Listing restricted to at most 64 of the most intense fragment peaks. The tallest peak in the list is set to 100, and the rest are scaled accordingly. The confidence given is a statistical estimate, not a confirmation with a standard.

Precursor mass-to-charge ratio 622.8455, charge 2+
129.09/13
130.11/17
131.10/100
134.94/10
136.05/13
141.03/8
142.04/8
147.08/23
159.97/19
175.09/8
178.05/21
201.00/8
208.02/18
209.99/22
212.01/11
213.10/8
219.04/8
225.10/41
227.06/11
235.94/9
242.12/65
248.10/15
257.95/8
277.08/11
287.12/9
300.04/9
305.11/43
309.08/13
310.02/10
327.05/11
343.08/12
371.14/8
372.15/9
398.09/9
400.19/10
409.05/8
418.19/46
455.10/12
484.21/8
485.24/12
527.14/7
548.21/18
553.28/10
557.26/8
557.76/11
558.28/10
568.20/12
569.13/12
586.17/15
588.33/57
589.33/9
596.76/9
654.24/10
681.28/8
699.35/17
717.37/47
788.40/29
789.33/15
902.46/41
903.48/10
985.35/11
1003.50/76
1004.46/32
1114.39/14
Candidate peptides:
1. LQTNAEGLIGTK: 0.99
Modifications: none | Elemental formula: C53H93N15O19 | Calculated mass: 1243.6772 Da | Precursor error: -0.6 ppm | Intensity explained: 52% | Bonds covered: 9 of 11 | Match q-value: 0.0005 | Observed mass: 1243.676 Da
Assigned peaks: 129.09 [y1-H2O], 147.08 [y1], 225.10 [b2-NH3], 242.12 [b2], 248.10 [y2], 287.12 [y3-H2O], 305.11 [y3], 343.08 [b3], 400.19 [y4-H2O], 418.19 [y4], 557.26 [y11-H2O++], 588.33 [y6], 589.33 [y6 iso1], 699.35 [y7-H2O], 717.37 [y7], 788.40 [y8], 789.33 [y8 iso1], 902.46 [y9], 903.48 [y9 iso1], 1003.50 [y10], 1004.46 [y10 iso1]

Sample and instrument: The protease here was trypsin. Method used for fragmentation: HCD. Fragments were measured at unit resolution, so match them within 0.5 m/z.